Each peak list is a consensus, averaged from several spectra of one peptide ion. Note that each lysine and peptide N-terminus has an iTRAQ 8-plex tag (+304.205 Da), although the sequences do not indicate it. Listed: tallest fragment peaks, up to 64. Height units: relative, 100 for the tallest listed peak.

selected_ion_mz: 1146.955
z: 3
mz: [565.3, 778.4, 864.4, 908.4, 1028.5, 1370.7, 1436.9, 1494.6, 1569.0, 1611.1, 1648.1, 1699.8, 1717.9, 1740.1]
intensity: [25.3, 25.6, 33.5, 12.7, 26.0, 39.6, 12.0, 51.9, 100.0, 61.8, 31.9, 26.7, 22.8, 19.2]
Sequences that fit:
#1 FETLSYLPDLTDSELAKEVDYLIR (60%)
Fragment ions:
y6 778.4
b5-H2O 864.4
b6-NH3 1028.5
b9 1370.7
y23++ 1494.6
b12 1699.8
y12 1740.1

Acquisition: The specimen is from Arabidopsis thaliana. Spectra were acquired by CID fragmentation. Fragment tolerance: 0.5 m/z.